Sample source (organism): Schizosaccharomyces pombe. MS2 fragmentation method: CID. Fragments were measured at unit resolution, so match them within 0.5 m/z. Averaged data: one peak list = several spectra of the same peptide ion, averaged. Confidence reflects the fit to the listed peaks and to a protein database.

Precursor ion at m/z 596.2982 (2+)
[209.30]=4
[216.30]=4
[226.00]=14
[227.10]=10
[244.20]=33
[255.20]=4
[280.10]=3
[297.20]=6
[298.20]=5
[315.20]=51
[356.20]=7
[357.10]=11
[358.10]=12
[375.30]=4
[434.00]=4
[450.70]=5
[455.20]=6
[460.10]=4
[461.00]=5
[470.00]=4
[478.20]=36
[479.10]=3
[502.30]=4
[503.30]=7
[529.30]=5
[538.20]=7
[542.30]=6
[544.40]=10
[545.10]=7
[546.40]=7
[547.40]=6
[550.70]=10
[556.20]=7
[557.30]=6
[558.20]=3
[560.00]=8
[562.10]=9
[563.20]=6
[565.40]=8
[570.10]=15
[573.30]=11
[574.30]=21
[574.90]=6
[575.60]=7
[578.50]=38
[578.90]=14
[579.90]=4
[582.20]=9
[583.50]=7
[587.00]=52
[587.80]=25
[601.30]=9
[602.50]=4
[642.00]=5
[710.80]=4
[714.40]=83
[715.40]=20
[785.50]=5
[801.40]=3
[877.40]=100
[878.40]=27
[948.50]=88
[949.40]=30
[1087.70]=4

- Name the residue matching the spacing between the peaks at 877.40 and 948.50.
  The two peaks differ by 71.10; this matches alanine (A), residue mass 71.04.

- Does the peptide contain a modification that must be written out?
  None.

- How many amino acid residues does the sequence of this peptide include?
  Length: 10 residues.

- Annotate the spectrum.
  226.00 = b2-H2O | 244.20 = b2 | 297.20 = b3-H2O | 315.20 = b3 | 358.10 = y3-NH3 or y6(2+) | 375.30 = y3 | 460.10 = b4-H2O | 478.20 = b4 | 479.10 = b4 iso1 | 573.30 = b5-H2O | 574.30 = b5-NH3 | 587.00 = precursor-H2O(2+) | 601.30 = y5 | 714.40 = y6 | 715.40 = y6 iso1 | 877.40 = y7 | 878.40 = y7 iso1 | 948.50 = y8 | 949.40 = y8 iso1

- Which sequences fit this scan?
  1. NEAYIPELDK (0.99)

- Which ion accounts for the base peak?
  The ion y7 accounts for m/z 877.40: the last 7 residues (YIPELDK), charge 1+.

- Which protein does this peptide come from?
  Midasin (mdn1, O94248), residues 1657 to 1666.

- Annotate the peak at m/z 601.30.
  The ion observed at m/z 601.30 is y5. It represents the last 5 residues (PELDK), charge 1+.